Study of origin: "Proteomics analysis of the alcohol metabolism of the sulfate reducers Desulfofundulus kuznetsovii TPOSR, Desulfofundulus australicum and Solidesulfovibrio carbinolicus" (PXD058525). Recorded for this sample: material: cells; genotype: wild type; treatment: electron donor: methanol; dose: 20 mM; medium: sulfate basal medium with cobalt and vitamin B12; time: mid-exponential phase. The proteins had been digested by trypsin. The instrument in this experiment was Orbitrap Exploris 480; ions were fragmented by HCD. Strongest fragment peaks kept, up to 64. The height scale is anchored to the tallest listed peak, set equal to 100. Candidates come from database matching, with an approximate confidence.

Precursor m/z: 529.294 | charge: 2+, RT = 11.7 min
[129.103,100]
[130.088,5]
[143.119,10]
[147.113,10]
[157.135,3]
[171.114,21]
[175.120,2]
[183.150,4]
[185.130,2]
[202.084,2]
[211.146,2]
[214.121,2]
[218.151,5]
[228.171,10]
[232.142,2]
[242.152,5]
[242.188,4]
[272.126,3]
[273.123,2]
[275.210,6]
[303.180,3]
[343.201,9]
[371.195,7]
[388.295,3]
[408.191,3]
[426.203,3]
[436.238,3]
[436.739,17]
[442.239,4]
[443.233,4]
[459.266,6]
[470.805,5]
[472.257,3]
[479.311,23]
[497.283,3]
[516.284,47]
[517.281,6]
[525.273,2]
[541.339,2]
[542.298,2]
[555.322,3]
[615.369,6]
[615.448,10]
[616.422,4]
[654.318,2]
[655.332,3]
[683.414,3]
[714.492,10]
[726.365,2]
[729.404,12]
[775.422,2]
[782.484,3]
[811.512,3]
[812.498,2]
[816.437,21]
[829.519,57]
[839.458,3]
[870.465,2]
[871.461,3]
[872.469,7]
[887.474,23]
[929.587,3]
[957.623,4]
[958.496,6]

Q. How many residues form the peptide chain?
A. A total of 12 residues.

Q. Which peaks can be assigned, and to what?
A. 143.12 = a2, 171.11 = b2, 175.12 = y1, 214.12 = VGG internal, 232.14 = y2, 242.15 = b3, 273.12 = ASN internal, 303.18 = y3, 426.20 = b5-17, 442.24 = y5-17, 443.23 = b5, 459.27 = y5, 516.28 = y6, 525.27 = b6-17, 542.30 = b6, 615.37 = y7, 729.40 = y8, 816.44 = y9, 887.47 = y10, 958.50 = y11

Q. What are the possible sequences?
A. VAASNVGGVAGR (confidence 99%)

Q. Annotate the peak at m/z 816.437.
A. The peak at m/z 816.437 comes from y9, that is, the last 9 residues (SNVGGVAGR), charge 1+.

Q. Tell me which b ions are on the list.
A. b2, b3, b5 and b6.

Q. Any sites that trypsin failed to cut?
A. It has none.

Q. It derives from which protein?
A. Probable chemoreceptor glutamine deamidase CheD (cheD, A0A4P6I577, Solidesulfovibrio carbinolicus), residues 134 to 145.